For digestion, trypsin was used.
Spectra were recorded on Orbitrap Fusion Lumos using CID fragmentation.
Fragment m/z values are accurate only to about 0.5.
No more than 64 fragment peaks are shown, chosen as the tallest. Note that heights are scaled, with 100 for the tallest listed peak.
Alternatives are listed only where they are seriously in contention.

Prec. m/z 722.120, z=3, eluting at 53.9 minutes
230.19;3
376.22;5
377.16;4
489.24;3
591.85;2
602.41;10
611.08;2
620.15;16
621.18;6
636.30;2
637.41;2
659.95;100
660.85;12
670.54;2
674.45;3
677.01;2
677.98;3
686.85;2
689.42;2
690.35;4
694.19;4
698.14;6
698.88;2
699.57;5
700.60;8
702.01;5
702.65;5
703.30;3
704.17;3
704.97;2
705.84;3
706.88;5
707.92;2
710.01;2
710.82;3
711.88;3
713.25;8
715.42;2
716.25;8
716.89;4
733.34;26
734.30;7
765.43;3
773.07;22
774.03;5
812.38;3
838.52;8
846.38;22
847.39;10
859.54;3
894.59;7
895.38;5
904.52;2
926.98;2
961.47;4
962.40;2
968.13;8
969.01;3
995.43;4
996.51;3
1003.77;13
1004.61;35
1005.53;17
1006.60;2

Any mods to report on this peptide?
Yes, the peptide has a TMT 6/10/11-plex tag on the N-terminus, a TMT 6/10/11-plex tag on K7 and a TMT 6/10/11-plex tag on K13.

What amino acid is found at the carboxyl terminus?
Lysine, K.

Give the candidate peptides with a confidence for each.
(tmt)-FAGDILK(tmt)DLPFLK(tmt) (prob. 99%)

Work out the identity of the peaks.
376.22 [y1], 489.24 [y2], 636.30 [y3], 961.47 [y6], 773.07 [y9^2+], 894.59 [y12^2+], 620.15 [b4], 602.41 [b7^2+], 838.52 [b11^2+], 659.95 [y7^2+ or b8^2+], 733.34 [y4 or b5], 846.38 [b6 or y5], 621.18 [b4 M+1], 962.40 [y6 M+1]

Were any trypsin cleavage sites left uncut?
1 altogether: after K7.

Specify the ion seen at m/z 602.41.
The peak at m/z 602.41 is assigned to b7^2+, which represents the first 7 residues (FAGDILK), charge 2+.

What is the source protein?
Probable ATP-dependent RNA helicase DDX60 (DDX60, Q8IY21), residues 469 to 481.